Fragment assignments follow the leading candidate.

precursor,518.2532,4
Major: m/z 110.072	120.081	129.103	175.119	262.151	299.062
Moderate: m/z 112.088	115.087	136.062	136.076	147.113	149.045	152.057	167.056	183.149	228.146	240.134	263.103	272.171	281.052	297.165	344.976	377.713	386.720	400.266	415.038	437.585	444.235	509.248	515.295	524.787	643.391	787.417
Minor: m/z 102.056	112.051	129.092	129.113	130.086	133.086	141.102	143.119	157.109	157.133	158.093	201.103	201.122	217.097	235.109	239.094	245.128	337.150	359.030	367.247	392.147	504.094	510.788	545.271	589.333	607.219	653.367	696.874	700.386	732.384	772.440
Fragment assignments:
- 175.119: y_1
- 262.151: y_2
- 545.271: y_5
- 524.787: y_9++
- 696.874: y_12++
- 732.384: y_13++
- 228.146: b_2
- 607.219: b_5
- 509.248: b_13+++
- 157.109: y_1-H2O
- 158.093: y_1-NH3
- 245.128: y_2-NH3
- 297.165: b_3-H3PO4
- 129.113: a_1
- 367.247: internal-PLR
- 102.056: imm. E
- 110.072: imm. H
- 112.088: imm. R-NH3
Candidate sequences: {"RAS[Phospho]PDASEKPLRHPADSR": "very high"}
Modified residues: phosphorylation on S3 | Monoisotopic mass: 2068.9804 Da | Precursor mass error: +1.6 ppm | Explained intensity: 31% | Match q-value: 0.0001 | Organism: Neurospora crassa | Neutral mass: 2068.984 Da

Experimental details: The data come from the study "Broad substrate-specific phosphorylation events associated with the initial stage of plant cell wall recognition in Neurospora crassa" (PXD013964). The sample derives from Neurospora crassa. Recorded for this sample: strain: FGSC 2489; genotype: wild type; medium: Vogel's salts, pre-grown on 2% sucrose; treatment: cellobiose; dose: 0.5%; time: 2 minute; extract: IMAC phosphopeptide enrichment. Enzymatic digestion was performed using trypsin. MS/MS acquired on Q Exactive.